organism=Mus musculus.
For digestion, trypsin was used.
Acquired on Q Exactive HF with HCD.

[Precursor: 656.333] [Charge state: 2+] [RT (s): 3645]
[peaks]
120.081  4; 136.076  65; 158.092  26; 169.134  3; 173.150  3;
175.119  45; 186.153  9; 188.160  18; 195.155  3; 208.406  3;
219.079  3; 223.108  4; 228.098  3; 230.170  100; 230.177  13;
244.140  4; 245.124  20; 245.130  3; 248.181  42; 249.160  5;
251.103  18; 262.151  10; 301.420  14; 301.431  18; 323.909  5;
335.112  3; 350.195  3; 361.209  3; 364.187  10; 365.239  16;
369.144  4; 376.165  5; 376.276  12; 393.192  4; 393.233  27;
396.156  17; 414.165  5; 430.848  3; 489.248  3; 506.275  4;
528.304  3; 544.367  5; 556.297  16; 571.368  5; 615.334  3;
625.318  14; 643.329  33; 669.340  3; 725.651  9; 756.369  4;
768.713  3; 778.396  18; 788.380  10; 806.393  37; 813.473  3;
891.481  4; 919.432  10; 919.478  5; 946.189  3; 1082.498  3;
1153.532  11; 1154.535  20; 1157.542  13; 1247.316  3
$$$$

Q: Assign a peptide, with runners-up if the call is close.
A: [TMT6plex]-YYSYLMSR [high, 99%]

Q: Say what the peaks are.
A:
136.076,imm(Y)
158.092,y1-17
175.119,y1
219.079,internal MS
223.108,internal YS-28
230.170,intact tag
244.140,y2-18
245.124,y2-17
245.130,y4-17^2
251.103,internal YS
262.151,y2
364.187,internal SYL
365.239,a1
376.165,y3-17
393.192,y3
393.233,b1
396.156,internal YSY-18
414.165,internal YSY
489.248,y4-17
506.275,y4
528.304,a2
556.297,b2
615.334,a3
625.318,b3-18
643.329,b3
669.340,y5
756.369,y6
778.396,a4
788.380,b4-18
806.393,b4
891.481,a5
919.432,y7
919.478,b5

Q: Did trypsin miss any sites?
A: There are none.

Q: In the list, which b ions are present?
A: b1, b2, b3, b4 and b5.

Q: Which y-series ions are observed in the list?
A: y1, y2, y3, y4, y5, y6 and y7.